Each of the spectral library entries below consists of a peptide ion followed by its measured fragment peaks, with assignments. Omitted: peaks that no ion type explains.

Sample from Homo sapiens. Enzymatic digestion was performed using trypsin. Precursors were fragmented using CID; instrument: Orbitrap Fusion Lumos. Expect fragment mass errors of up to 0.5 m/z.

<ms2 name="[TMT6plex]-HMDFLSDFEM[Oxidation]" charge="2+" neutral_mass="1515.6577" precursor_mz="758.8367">
<productMz>277.1 295.1 424.2 442.1 498.3 538.3 557.2 611.8 613.3 626.2 644.2 676.4 732.5 749.9 873.5 904.3 905.4 942.6 960.5 1057.7 1075.6 1222.7 1351.7</productMz>
<height>165 93 26 157 67 402 79 141 188 47 204 999 48 249 550 57 23 71 265 22 579 579 420</height>
<assignment>"y2-18" "y2" "y3-18" "y3" "b2" "b7^2" "y4" "b8^2" "b3" "y5-18" "y5" "b9^2" "a4" "prec-18^2" "b5" "y7" "y7 isotope" "b6-18" "b6" "b7-18" "b7" "b8" "b9"</assignment>
</ms2>
Match probability: 0.99

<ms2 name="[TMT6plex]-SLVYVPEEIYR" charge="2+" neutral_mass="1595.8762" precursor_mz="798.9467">
<productMz>289.2 317.2 402.3 430.3 431.4 451.3 501.4 529.4 530.4 580.4 664.5 692.5 788.3 791.6 806.5 905.5 1017.7 1068.7 1146.7 1167.7</productMz>
<height>97 377 182 615 175 281 202 875 353 537 92 999 92 738 454 278 193 507 160 270</height>
<assignment>"a1" "b1" "a2" "b2" "b2 isotope" "y3" "a3" "b3" "b3 isotope" "y4" "a4" "b4" "y6-18" "b5" "y6" "y7" "b7" "y8" "b8" "y9"</assignment>
</ms2>
Match probability: 0.99

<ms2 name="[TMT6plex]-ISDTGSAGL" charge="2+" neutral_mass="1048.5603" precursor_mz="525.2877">
<productMz>189.2 260.2 343.3 347.2 404.2 413.4 505.3 516.4 545.4 646.4 703.5 772.5 790.5 791.4 861.6 918.6</productMz>
<height>135 86 24 25 31 24 35 999 37 44 41 46 264 15 498 234</height>
<assignment>"y2" "y3" "b1" "y4" "y5" "b2-17" "y6" "prec-18^2" "b3" "b4" "b5" "b6-18" "b6" "b6 isotope" "b7" "b8"</assignment>
</ms2>
Match probability: 0.99

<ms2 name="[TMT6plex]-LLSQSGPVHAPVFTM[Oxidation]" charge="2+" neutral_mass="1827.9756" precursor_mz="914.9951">
<productMz>414.2 543.5 574.9 610.4 681.4 708.4 782.0 800.4 818.5 832.5 906.2 1011.7 1148.8 1219.8 1286.8 1415.9</productMz>
<height>122 117 150 626 189 337 420 143 199 123 198 210 584 999 112 94</height>
<assignment>"y3" "b3" "b9^2" "y5" "y6" "b12^2" "b13^2" "y7-18" "y7" "b14^2" "prec-18^2" "b8" "b9" "b10" "y12" "b12"</assignment>
</ms2>
Match probability: 0.99